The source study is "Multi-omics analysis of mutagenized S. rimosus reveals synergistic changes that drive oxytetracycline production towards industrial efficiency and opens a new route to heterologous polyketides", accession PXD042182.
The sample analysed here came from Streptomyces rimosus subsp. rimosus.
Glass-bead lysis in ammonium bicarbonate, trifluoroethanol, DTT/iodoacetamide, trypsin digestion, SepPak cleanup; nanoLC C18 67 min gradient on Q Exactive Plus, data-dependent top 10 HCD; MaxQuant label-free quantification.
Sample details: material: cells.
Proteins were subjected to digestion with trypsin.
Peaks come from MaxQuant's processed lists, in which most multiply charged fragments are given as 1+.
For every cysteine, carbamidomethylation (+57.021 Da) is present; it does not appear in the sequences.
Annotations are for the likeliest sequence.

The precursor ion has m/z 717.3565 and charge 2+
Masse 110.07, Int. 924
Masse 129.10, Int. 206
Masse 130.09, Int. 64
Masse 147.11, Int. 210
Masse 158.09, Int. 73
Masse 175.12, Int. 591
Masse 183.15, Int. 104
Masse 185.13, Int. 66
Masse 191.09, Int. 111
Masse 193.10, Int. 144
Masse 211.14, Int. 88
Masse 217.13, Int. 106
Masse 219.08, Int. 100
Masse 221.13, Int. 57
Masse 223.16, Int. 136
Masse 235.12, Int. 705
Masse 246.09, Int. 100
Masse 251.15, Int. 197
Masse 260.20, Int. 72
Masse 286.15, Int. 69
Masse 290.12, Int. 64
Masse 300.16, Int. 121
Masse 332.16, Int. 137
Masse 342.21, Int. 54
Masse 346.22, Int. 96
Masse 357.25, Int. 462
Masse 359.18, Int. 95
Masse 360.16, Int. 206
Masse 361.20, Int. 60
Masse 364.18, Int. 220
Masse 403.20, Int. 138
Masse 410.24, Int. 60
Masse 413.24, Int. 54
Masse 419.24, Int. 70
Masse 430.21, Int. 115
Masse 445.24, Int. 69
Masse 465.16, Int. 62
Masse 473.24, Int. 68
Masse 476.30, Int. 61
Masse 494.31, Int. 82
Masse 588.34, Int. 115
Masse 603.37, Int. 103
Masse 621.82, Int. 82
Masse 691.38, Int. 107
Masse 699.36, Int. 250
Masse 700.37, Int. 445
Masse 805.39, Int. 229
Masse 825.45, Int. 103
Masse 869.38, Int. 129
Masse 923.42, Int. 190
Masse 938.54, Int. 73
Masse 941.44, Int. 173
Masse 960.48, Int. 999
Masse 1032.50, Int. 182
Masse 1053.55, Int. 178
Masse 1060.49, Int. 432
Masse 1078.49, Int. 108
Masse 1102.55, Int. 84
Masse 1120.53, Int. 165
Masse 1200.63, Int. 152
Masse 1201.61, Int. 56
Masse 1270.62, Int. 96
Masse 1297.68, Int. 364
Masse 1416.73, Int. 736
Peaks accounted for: 175.12 = y1, 691.38 = y7, 960.48 = y10, 1102.55 = y12, 185.13 = b2, 332.16 = b3, 403.20 = b4, 158.09 = y1-NH3, 410.24 = b5-CH4SO
Assignment: ALM[+15.9949]AAPGDATSGLSR
Probability correct: 90%
Chemical formula: C58H100N18O22S
Share of listed intensity explained: 19%
Bonds covered: 6 of 14
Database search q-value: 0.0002